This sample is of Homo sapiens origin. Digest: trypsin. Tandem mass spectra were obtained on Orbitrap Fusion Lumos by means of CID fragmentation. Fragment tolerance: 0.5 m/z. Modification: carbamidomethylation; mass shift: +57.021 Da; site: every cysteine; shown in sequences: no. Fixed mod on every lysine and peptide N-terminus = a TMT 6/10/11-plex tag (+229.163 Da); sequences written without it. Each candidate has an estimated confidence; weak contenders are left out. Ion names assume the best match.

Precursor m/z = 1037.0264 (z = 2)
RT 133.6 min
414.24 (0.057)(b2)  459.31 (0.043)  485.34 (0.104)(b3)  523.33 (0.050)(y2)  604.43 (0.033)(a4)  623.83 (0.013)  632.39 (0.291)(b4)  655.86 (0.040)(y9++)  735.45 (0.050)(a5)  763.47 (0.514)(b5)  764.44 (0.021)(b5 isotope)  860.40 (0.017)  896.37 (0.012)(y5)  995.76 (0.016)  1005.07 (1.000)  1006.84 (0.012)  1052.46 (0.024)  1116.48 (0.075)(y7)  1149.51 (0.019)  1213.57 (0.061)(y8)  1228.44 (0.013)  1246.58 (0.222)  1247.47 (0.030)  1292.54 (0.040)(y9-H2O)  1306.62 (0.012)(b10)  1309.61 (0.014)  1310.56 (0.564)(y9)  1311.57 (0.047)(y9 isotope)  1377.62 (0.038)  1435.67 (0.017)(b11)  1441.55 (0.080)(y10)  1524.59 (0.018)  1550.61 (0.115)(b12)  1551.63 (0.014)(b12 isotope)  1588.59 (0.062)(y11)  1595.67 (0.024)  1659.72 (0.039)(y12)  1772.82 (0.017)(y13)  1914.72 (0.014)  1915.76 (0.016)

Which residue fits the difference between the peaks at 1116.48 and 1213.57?
Here the gap is 97.09, a match for proline (P) with its residue mass of 97.05.

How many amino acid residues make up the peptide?
Number of residues: 14.

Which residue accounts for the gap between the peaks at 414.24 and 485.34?
Observed 71.10, residue mass 71.04, matched to alanine (A).

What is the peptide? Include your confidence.
ALAFMPPGYEEDM(+15.99)K
P(correct): 0.99
Also possible: nothing close

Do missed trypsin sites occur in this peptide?
Zero.

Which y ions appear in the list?
y2, y5, y7, y8, y9, y10, y11, y12 and y13.